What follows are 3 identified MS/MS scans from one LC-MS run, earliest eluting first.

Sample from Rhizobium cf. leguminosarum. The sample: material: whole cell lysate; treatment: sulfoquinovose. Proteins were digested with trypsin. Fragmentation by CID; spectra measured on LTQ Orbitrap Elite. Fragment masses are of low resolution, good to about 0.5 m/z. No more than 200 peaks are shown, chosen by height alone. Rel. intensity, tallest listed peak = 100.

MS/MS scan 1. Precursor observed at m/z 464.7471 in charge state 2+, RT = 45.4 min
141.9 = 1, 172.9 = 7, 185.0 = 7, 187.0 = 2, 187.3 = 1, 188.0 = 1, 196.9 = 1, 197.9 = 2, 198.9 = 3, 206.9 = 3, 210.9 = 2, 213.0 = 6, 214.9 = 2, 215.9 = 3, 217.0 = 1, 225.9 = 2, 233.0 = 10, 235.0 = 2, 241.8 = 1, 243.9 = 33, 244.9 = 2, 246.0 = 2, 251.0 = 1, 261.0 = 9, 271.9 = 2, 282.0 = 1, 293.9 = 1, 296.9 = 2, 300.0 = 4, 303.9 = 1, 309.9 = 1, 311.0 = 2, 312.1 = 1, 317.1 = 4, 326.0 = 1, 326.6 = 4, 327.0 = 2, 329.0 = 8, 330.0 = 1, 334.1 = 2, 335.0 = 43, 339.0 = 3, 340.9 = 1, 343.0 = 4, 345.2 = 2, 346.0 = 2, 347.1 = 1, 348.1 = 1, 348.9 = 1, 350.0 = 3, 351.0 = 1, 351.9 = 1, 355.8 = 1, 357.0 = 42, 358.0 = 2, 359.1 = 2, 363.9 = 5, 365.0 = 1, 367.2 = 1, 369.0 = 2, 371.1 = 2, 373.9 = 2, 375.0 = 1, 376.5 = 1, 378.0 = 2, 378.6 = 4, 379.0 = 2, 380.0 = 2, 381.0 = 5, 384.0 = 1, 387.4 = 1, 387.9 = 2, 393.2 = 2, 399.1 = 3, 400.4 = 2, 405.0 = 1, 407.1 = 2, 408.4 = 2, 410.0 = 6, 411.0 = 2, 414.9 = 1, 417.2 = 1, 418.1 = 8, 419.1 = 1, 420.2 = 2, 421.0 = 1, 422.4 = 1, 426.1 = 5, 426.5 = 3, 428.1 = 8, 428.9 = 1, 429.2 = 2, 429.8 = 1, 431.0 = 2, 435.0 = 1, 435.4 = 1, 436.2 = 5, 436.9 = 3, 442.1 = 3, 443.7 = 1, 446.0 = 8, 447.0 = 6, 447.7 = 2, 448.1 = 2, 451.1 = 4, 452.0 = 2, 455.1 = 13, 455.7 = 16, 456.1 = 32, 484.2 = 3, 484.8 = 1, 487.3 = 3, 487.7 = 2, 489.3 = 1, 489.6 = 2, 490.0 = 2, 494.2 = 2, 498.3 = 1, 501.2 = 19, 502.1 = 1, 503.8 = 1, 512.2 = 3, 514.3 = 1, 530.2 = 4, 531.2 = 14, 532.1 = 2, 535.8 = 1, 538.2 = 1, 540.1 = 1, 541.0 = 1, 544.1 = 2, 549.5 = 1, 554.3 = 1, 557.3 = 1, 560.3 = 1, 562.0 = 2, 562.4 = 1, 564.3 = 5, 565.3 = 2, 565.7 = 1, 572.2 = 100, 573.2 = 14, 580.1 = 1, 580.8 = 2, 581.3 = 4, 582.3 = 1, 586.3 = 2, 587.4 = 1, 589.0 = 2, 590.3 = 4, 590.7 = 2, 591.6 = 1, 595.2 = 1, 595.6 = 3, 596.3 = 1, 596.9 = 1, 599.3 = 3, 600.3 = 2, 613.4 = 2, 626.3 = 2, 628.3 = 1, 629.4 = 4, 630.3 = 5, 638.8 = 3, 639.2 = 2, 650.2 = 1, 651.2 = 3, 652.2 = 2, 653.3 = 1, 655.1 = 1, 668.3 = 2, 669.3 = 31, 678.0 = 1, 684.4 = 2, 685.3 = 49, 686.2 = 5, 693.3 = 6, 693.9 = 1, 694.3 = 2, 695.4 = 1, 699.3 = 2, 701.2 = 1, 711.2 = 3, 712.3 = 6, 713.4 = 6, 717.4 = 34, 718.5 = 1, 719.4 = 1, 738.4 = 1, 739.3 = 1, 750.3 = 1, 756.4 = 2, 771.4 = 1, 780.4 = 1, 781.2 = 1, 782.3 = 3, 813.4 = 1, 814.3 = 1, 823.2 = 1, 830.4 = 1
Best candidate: DGAIAPWAK
Probability correct: 0.99
Matched intensity: 38%
Explained peaks: {"572.2": "y5", "685.3": "y6", "357.0": "b4", "243.9": "b3", "456.1": "parent-H2O++", "501.2": "y4", "573.2": "y5 M+1", "428.1": "b5", "172.9": "b2", "693.3": "b7-H2O", "686.2": "y6 M+1", "711.2": "b7", "782.3": "b8", "484.2": "y4-NH3", "358.0": "b4 M+1", "756.4": "y7", "225.9": "b3-H2O", "502.1": "y4 M+1"}

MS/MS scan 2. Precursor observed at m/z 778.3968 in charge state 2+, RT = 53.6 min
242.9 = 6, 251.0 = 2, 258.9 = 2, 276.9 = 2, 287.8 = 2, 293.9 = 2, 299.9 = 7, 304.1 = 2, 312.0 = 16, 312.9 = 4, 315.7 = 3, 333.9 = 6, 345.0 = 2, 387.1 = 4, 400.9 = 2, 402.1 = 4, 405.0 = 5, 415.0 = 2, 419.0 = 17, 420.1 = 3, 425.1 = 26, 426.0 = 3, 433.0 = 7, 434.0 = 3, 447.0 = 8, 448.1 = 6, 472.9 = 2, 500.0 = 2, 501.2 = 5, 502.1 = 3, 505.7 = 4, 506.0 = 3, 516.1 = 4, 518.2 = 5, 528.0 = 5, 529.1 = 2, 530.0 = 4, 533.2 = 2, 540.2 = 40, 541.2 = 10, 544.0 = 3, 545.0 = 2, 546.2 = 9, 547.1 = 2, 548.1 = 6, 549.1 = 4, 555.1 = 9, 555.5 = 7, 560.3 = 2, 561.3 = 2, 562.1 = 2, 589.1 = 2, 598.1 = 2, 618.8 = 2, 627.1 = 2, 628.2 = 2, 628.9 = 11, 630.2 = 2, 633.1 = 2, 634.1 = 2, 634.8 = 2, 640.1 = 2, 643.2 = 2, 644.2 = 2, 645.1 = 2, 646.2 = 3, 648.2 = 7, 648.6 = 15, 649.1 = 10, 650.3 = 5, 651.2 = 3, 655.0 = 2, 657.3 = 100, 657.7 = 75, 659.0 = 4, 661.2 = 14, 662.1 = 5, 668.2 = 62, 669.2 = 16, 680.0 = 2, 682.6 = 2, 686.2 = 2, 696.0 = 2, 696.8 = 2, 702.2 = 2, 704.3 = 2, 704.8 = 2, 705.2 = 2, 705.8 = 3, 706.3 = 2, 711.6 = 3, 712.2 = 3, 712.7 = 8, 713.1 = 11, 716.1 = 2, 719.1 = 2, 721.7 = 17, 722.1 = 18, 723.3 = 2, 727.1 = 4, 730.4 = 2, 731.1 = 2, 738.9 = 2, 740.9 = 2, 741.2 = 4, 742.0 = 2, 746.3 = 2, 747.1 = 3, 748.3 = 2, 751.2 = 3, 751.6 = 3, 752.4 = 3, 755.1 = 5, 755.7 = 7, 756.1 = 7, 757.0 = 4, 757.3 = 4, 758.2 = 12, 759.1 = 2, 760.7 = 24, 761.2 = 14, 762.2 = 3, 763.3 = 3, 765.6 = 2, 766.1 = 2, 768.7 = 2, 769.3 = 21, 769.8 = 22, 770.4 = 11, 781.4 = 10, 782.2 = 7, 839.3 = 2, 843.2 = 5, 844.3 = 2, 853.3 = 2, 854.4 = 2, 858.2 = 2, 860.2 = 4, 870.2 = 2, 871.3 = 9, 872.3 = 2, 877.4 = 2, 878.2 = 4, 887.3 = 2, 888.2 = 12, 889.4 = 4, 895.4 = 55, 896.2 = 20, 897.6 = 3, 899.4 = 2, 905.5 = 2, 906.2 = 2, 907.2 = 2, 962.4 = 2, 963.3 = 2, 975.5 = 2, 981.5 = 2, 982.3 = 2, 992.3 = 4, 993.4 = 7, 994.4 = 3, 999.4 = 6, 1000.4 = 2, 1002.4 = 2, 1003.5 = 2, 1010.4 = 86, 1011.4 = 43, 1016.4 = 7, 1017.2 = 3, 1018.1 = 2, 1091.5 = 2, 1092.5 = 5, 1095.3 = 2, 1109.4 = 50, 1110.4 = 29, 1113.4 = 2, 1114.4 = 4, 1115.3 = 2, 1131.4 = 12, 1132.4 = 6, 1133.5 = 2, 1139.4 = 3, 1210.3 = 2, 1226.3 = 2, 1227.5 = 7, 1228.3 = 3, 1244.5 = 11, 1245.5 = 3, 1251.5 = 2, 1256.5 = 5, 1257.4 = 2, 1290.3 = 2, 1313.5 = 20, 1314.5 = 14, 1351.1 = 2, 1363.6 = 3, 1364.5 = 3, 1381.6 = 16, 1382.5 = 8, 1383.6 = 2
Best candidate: IEGFVDNIQDIHR
Probability correct: 0.99
Matched intensity: 61%
Explained peaks: {"657.3": "y11++", "1010.4": "y8", "668.2": "y5", "895.4": "y7", "1109.4": "y9", "1011.4": "y8 M+1", "540.2": "y4", "1110.4": "y9 M+1", "425.1": "y3", "769.3": "parent-H2O++", "896.2": "y7 M+1", "1313.5": "y11", "721.7": "y12++", "419.0": "a4", "1381.6": "b12", "669.2": "y5 M+1", "312.0": "y2", "1314.5": "y11 M+1", "661.2": "b6", "1131.4": "b10", "758.2": "b7-NH3", "888.2": "b8", "628.9": "y10++", "1244.5": "b11", "781.4": "y6", "541.2": "y4 M+1", "555.1": "y9++", "871.3": "b8-NH3", "546.2": "b5", "712.7": "y12-H2O++", "1382.5": "b12 M+1", "447.0": "b4", "1016.4": "b9", "993.4": "y8-NH3", "1227.5": "b11-NH3", "782.2": "y6 M+1", "999.4": "b9-NH3", "242.9": "b2", "1132.4": "b10 M+1", "662.1": "b6 M+1", "518.2": "a5", "1256.5": "y10", "889.4": "b8 M+1", "1114.4": "b10-NH3", "426.0": "y3 M+1", "1245.5": "b11 M+1", "1228.3": "b11-NH3 M+1", "1017.2": "b9 M+1", "763.3": "y6-H2O", "994.4": "y8-NH3 M+1", "1363.6": "b12-H2O", "759.1": "b7-NH3 M+1", "1113.4": "b10-H2O", "872.3": "b8-NH3 M+1", "643.2": "b6-H2O", "547.1": "b5 M+1", "1257.4": "y10 M+1", "1000.4": "b9-NH3 M+1", "1115.3": "b10-NH3 M+1"}

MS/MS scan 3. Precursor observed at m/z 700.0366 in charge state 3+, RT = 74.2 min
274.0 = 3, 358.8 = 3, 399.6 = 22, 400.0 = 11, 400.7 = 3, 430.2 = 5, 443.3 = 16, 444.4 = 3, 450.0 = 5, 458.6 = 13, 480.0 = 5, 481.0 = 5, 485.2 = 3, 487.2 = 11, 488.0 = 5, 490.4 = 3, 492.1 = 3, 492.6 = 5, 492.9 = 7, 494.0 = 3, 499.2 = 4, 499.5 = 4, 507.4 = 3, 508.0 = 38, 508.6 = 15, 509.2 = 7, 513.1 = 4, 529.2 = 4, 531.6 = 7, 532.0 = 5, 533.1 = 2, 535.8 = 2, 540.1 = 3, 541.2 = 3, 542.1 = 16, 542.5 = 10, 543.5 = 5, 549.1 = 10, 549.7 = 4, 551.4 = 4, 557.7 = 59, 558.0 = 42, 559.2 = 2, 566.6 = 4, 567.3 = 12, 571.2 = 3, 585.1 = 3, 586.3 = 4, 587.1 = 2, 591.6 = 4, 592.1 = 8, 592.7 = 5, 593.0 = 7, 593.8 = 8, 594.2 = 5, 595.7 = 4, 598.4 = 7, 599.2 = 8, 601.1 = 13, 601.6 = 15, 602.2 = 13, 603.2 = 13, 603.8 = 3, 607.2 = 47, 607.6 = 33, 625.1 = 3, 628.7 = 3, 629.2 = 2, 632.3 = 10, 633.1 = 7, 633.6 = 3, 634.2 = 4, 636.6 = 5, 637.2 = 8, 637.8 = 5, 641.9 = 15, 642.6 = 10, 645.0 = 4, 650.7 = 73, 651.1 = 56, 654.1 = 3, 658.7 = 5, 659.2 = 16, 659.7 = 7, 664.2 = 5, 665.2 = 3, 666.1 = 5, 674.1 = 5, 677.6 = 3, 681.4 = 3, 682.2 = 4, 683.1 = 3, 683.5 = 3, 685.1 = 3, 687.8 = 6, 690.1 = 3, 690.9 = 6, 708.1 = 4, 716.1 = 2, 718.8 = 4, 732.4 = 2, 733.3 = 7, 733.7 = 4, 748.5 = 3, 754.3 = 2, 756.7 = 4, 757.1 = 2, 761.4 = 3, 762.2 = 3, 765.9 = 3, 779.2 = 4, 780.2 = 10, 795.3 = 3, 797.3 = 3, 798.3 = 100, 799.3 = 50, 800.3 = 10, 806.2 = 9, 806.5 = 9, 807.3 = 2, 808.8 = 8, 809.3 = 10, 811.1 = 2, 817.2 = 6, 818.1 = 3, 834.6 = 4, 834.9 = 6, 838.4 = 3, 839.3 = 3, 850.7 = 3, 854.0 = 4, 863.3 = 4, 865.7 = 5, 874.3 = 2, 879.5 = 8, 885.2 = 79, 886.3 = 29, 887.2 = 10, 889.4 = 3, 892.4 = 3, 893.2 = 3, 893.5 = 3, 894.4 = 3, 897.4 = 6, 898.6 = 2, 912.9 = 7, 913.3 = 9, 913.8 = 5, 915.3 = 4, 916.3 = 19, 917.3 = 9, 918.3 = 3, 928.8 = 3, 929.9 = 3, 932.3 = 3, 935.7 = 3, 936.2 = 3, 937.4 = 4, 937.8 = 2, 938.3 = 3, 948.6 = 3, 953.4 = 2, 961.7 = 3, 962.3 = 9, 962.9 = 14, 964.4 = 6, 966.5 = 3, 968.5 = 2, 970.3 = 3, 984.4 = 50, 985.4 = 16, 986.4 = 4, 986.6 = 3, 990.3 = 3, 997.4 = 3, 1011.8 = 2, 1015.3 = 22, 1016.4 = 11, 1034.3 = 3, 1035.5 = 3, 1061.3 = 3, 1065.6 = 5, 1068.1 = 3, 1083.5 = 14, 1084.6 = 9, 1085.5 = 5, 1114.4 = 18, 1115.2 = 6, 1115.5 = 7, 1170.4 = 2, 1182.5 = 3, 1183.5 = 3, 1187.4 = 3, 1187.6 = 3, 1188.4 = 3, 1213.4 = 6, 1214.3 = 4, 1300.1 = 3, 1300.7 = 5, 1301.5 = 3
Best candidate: SHYDLSNVVVVSPDVGGVVR
Probability correct: 0.99
Matched intensity: 48%
Explained peaks: {"798.3": "y8", "885.2": "y9", "650.7": "b12++", "557.7": "b10++", "984.4": "y10", "799.3": "y8 M+1", "607.2": "b11++", "508.0": "b9++", "886.3": "y9 M+1", "1015.3": "b9", "399.6": "y8++", "916.3": "b8", "1114.4": "b10", "542.1": "y11++", "985.4": "y10 M+1", "443.3": "y9++", "1083.5": "y11", "962.9": "b19++", "458.6": "b8++", "1016.4": "b9 M+1", "487.2": "y5", "632.3": "y13-H2O++", "780.2": "y8-H2O", "806.2": "b15++", "1084.6": "y11 M+1", "913.3": "b18++", "917.3": "b8 M+1", "592.1": "y12++", "1115.2": "b10 M+1", "817.2": "b7", "1213.4": "b11", "430.2": "y4", "488.0": "y5 M+1", "586.3": "y6", "1214.3": "b11 M+1", "274.0": "y2", "818.1": "b7 M+1", "1182.5": "y12"}